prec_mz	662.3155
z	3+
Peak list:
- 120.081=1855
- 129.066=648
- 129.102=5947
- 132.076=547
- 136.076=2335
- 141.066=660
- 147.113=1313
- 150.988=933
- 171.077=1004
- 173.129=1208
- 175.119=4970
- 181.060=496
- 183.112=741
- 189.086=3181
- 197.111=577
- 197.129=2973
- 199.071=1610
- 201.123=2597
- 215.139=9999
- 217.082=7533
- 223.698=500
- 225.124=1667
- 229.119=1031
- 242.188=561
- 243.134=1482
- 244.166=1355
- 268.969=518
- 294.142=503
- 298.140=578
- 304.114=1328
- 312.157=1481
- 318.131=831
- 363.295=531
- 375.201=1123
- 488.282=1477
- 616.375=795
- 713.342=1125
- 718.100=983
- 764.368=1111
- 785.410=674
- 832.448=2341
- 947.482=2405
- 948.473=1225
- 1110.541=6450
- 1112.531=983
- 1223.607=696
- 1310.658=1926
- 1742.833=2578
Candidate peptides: {"ELSETDSIYDSEKLAER": "99%"}
Chemical formula: C83H133N21O35; Monoisotopic mass: 1983.9273 Da; Intensity explained: 70%; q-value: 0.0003; Protein match: RuBisCO large subunit-binding protein subunit alpha, chloroplastic (LOC100846575, I1IW31); Species: Brachypodium distachyon; Residues whose order the peaks leave open: E1-L2, S3-T5, S11-E12, A15-E16
Identified fragments:
215.139: a2
217.082: internal SE
1110.541: y9
175.119: y1
189.086: internal SE-28
201.123: internal LS
1742.833: y15
947.482: y8
832.448: y7
136.076: imm(Y)
1310.658: y11
225.124: b2-18
199.071: internal SE-18
243.134: b2
312.157: b3-18
488.282: y4
304.114: internal TDS
173.129: internal LS-28
713.342: y12^2
375.201: y3
318.131: internal SET
616.375: y5
183.112: internal LS-18
1223.607: y10
242.188: internal KL

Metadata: Sample organism: Brachypodium distachyon. The sample: material: leaf; health: healthy; extract: co-immunoprecipitation eluate, in-gel trypsin digest. Proteins were digested with trypsin. Instrument = Q Exactive HF. These are deconvoluted peaks, so an ion of higher charge, the precursor included, can appear at its 1+ m/z.